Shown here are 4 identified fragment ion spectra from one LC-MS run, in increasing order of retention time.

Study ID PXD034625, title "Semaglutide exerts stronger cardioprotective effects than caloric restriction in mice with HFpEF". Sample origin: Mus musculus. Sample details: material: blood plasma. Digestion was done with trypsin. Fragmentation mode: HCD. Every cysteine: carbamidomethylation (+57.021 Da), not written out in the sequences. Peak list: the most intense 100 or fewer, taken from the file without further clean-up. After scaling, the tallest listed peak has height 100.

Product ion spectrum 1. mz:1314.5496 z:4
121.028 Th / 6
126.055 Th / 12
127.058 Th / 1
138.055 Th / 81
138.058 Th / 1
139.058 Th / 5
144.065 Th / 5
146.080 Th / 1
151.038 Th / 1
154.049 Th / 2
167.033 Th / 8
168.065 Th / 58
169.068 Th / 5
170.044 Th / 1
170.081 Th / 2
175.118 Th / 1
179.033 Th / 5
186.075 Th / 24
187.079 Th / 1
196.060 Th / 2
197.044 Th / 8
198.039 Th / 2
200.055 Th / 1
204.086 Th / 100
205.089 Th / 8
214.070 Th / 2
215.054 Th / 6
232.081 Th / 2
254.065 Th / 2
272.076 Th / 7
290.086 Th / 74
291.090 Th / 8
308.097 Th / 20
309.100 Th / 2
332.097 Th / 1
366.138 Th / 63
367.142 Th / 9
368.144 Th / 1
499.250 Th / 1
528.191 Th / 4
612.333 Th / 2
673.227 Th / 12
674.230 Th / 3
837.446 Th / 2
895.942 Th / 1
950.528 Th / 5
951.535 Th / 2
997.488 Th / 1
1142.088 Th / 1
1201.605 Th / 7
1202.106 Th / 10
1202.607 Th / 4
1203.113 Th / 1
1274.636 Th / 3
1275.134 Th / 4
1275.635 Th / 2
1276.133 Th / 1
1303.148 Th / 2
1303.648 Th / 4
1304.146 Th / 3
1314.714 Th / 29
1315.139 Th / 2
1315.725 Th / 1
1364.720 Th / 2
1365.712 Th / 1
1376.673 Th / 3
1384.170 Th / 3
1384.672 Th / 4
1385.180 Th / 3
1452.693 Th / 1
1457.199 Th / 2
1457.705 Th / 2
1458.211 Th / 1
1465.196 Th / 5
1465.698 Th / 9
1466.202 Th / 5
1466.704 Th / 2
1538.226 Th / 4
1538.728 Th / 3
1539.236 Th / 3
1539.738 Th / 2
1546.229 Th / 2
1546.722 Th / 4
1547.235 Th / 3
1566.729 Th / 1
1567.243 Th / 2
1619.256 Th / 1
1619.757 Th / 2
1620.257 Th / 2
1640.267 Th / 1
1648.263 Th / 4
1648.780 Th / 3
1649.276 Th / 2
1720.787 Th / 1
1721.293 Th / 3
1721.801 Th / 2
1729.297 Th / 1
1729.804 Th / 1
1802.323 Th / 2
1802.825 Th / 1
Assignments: 138.055 ox HexNAc fragment, 139.058 ox HexNAc fragment 13C, 144.065 ox HexNAc fragment, 168.065 ox HexNAc-2H2O, 169.068 ox HexNAc-2H2O 13C, 175.118 y1, 186.075 ox HexNAc-H2O, 187.079 ox HexNAc-H2O 13C, 204.086 ox HexNAc, 205.089 ox HexNAc 13C, 290.086 ox NeuGc-H2O, 291.090 ox NeuGc-H2O 13C, 308.097 ox NeuGc, 309.100 ox NeuGc 13C, 366.138 ox HexHexNAc, 367.142 ox HexHexNAc 13C, 368.144 ox HexHexNAc 13C2, 499.250 b5, 528.191 ox Hex2HexNAc, 612.333 b6, 837.446 b8, 950.528 b9, 951.535 b9 13C, 1201.605 Y1++, 1202.106 Y1++ 13C, 1202.607 Y1++ 13C2, 1203.113 Y1++ 13C3, 1274.636 Y1+Fuc++, 1275.134 Y1+Fuc++ 13C, 1275.635 Y1+Fuc++ 13C2, 1276.133 Y1+Fuc++ 13C3, 1303.148 Y2++, 1303.648 Y2++ 13C, 1304.146 Y2++ 13C2, 1364.720 b13, 1365.712 b13 13C, 1384.170 Y3++, 1384.672 Y3++ 13C, 1385.180 Y3++ 13C2, 1465.196 Y4++, 1465.698 Y4++ 13C, 1466.202 Y4++ 13C2, 1466.704 Y4++ 13C3, 1546.229 Y5++, 1546.722 Y5++ 13C, 1547.235 Y5++ 13C2
Candidates, best first: {"LQEGALPQLPPGYPPHSGAN[Glycan:HexNAc5Hex6Fuc1NeuGc3]R picked at isotope +1": "90%"}
Modifications: an N-glycan of composition HexNAc5Hex6Fuc1NeuGc3 on N20
Source protein: Histidine-rich glycoprotein (Hrg, Q9ESB3)
Residues: 303-323

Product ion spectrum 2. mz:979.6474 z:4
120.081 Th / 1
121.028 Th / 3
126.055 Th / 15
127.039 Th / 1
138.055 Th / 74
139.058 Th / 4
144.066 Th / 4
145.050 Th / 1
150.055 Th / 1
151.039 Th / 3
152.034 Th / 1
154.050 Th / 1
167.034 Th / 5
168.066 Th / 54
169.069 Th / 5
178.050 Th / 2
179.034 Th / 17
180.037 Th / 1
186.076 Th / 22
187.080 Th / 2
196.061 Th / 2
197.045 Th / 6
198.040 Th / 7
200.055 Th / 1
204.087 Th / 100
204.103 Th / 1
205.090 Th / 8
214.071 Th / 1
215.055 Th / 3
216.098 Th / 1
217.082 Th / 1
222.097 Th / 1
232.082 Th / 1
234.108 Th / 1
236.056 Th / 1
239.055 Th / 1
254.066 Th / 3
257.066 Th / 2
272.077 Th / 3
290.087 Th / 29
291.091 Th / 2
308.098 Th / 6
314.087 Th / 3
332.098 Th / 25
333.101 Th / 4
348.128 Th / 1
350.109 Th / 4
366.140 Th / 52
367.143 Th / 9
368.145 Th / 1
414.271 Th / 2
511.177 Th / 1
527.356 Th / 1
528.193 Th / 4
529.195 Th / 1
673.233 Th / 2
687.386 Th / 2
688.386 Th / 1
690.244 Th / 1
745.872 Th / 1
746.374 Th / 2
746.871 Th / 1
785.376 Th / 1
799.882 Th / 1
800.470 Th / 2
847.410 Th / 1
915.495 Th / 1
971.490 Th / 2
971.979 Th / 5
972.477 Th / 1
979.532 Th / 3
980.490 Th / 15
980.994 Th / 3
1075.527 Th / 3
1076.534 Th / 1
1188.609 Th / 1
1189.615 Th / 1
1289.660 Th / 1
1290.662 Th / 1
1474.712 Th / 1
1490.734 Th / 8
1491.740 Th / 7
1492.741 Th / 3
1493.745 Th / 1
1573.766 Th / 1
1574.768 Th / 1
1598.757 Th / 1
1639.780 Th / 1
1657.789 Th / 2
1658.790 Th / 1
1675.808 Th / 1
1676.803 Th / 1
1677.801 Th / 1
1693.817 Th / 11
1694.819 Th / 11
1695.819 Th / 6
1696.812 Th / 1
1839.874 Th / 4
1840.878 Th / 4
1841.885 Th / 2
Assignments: 138.055 ox HexNAc fragment, 139.058 ox HexNAc fragment 13C, 144.066 ox HexNAc fragment, 168.066 ox HexNAc-2H2O, 169.069 ox HexNAc-2H2O 13C, 186.076 ox HexNAc-H2O, 187.080 ox HexNAc-H2O 13C, 204.087 ox HexNAc, 205.090 ox HexNAc 13C, 290.087 ox NeuGc-H2O, 291.091 ox NeuGc-H2O 13C, 308.098 ox NeuGc, 366.140 ox HexHexNAc, 367.143 ox HexHexNAc 13C, 368.145 ox HexHexNAc 13C2, 414.271 y4, 528.193 ox Hex2HexNAc, 529.195 ox Hex2HexNAc 13C, 687.386 y6, 688.386 y6 13C, 745.872 Y0++, 746.374 Y0++ 13C, 746.871 Y0++ 13C2, 800.470 y7, 915.495 y8, 1075.527 y9, 1076.534 y9 13C, 1188.609 y10, 1189.615 y10 13C, 1490.734 Y0, 1491.740 Y0 13C, 1492.741 Y0 13C2, 1493.745 Y0 13C3, 1693.817 Y1, 1694.819 Y1 13C, 1695.819 Y1 13C2, 1696.812 Y1 13C3, 1839.874 Y1+Fuc, 1840.878 Y1+Fuc 13C, 1841.885 Y1+Fuc 13C2
Candidates, best first: {"N[Glycan:HexNAc5Hex4Fuc1NeuGc2]STLCDLCIGPLK picked at isotope +1": "90%"}
Modifications: an N-glycan of composition HexNAc5Hex4Fuc1NeuGc2 on N1

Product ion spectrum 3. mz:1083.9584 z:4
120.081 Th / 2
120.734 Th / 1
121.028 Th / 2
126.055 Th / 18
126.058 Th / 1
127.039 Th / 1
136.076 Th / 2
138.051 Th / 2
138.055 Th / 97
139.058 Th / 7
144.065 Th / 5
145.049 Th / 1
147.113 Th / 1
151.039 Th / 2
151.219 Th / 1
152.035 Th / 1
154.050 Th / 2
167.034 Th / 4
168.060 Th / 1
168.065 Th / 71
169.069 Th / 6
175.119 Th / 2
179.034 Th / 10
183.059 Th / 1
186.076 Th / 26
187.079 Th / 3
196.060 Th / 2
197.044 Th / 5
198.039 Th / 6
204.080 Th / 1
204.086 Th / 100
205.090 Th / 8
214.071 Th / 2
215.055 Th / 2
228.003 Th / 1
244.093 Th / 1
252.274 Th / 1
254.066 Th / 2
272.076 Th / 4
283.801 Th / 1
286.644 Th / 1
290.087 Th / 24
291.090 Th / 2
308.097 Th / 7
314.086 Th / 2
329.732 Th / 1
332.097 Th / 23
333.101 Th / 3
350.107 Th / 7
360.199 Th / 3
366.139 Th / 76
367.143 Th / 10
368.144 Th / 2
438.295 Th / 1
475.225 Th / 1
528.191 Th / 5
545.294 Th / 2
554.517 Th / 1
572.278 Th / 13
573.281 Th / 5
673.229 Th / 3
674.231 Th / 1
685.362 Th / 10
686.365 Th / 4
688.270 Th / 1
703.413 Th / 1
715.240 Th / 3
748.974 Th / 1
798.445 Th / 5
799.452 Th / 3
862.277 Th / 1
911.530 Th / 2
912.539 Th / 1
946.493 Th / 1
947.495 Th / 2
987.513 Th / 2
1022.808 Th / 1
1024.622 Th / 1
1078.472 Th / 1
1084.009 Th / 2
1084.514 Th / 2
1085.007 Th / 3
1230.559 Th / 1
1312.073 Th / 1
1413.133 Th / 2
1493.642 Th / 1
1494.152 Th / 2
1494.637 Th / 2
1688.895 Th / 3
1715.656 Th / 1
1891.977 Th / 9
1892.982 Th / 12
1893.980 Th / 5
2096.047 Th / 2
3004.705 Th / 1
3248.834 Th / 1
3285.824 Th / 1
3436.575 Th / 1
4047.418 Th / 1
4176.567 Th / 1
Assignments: 136.076 Y immonium, 138.055 ox HexNAc fragment, 139.058 ox HexNAc fragment 13C, 144.065 ox HexNAc fragment, 168.065 ox HexNAc-2H2O, 169.069 ox HexNAc-2H2O 13C, 175.119 y1, 186.076 ox HexNAc-H2O, 187.079 ox HexNAc-H2O 13C, 204.086 ox HexNAc, 205.090 ox HexNAc 13C, 244.093 int(DQ), 286.644 y5++, 290.087 ox NeuGc-H2O, 291.090 ox NeuGc-H2O 13C, 308.097 ox NeuGc, 360.199 y3, 366.139 ox HexHexNAc, 367.143 ox HexHexNAc 13C, 368.144 ox HexHexNAc 13C2, 475.225 y4, 528.191 ox Hex2HexNAc, 572.278 y5, 573.281 y5 13C, 685.362 y6, 686.365 y6 13C, 798.445 y7, 799.452 y7 13C, 911.530 y8, 912.539 y8 13C, 946.493 Y1++, 987.513 b10-NH3, 1024.622 y9, 1688.895 Y0, 1891.977 Y1, 1892.982 Y1 13C, 1893.980 Y1 13C2
Candidates, best first: {"YTGN[Glycan:HexNAc6Hex5NeuGc2]ASALLILPDQGR picked at isotope +1": "90%"}
Modifications: an N-glycan of composition HexNAc6Hex5NeuGc2 on N4
Source protein: Serine protease inhibitor A3K (Serpina3k, P07759)
Residues: 267-282

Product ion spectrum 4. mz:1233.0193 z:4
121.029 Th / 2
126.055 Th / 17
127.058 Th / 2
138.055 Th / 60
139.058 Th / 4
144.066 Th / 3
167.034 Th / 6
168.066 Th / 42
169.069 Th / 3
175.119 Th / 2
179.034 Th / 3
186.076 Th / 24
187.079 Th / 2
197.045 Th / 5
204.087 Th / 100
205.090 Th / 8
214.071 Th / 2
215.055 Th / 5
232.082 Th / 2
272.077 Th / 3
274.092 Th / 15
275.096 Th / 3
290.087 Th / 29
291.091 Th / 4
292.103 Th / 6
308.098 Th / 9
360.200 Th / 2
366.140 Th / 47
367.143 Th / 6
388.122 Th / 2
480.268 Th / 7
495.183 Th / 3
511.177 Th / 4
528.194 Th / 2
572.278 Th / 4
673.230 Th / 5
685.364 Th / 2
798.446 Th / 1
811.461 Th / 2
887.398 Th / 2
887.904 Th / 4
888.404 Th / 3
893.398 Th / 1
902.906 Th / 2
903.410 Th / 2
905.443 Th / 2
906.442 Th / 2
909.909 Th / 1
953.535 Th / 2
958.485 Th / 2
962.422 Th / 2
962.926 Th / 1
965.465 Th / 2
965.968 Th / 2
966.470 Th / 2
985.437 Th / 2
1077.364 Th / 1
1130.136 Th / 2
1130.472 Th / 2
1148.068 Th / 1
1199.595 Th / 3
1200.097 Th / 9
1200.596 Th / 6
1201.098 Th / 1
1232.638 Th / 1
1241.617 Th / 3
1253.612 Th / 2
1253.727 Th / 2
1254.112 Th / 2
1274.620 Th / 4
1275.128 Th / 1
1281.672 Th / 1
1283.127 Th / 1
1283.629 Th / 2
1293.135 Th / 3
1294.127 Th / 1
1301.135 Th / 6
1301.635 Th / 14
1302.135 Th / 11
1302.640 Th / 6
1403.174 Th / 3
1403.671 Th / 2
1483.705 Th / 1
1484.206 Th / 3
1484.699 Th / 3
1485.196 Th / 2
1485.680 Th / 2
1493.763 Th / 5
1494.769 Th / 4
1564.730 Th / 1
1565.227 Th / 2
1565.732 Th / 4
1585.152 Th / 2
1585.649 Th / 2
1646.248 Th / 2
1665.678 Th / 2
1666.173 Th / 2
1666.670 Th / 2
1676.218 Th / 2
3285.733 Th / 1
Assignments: 138.055 ox HexNAc fragment, 139.058 ox HexNAc fragment 13C, 144.066 ox HexNAc fragment, 168.066 ox HexNAc-2H2O, 169.069 ox HexNAc-2H2O 13C, 175.119 y1, 186.076 ox HexNAc-H2O, 187.079 ox HexNAc-H2O 13C, 204.087 ox HexNAc, 205.090 ox HexNAc 13C, 274.092 ox NeuAc-H2O, 275.096 ox NeuAc-H2O 13C, 292.103 ox NeuAc, 366.140 ox HexHexNAc, 367.143 ox HexHexNAc 13C, 480.268 y4, 528.194 ox Hex2HexNAc, 811.461 y7, 905.443 b9, 906.442 b9 13C, 953.535 y9, 1199.595 Y0++, 1281.672 y12, 1301.135 Y1++, 1301.635 Y1++ 13C, 1302.135 Y1++ 13C2, 1302.640 Y1++ 13C3, 1483.705 Y3++, 1484.206 Y3++ 13C, 1484.699 Y3++ 13C2, 1485.196 Y3++ 13C3, 1493.763 y14, 1494.769 y14 13C, 1564.730 Y4++, 1565.227 Y4++ 13C, 1565.732 Y4++ 13C2
Candidates, best first: {"NISEGFSGIPDNVDAAFALPAHR, glycosylated (about 2530 Da of glycan, composition uncertain), taking the precursor as the M+1 isotope peak": "90%"}